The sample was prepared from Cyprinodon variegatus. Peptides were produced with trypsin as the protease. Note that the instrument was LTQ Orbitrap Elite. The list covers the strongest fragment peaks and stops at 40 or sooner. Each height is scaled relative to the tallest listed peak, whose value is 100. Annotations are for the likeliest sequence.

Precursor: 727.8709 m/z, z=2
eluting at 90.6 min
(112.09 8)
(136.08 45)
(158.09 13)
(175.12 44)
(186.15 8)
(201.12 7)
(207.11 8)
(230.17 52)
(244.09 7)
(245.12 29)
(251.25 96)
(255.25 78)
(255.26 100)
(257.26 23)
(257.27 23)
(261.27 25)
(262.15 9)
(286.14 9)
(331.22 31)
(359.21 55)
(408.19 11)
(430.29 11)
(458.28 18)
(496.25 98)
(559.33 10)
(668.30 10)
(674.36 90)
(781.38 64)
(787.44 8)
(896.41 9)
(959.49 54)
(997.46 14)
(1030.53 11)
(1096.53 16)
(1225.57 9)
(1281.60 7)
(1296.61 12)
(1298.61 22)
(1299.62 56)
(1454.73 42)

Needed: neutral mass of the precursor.
Result 1453.727 Da; calc: (m/z − 1.00728) × 2.

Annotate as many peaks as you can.
112.09 is imm R-NH3 | 136.08 is imm Y | 158.09 is y1-NH3 | 175.12 is y1 | 201.12 is internal-VT | 230.17 is tag ion | 244.09 is internal-GDA | 245.12 is y2-NH3 | 262.15 is y2 | 286.14 is internal-DIG | 331.22 is a1 | 359.21 is b1 | 408.19 is y3-NH3 | 430.29 is a2 | 458.28 is b2 | 496.25 is y4 | 559.33 is b3 | 668.30 is y6 | 674.36 is b4 | 781.38 is y7 | 787.44 is b5 | 896.41 is y8 | 959.49 is b7 | 997.46 is y9 | 1030.53 is b8 | 1096.53 is y10 | 1454.73 is precursor

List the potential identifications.
(tmt)-EVTDIGDAYSR
Probability: 0.99
Competing matches: nothing close

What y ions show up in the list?
y1, y2, y4, y6, y7, y8, y9 and y10.

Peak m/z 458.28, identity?
You are looking at b2 at m/z 458.28, which corresponds to the first 2 residues (EV), charge 1+.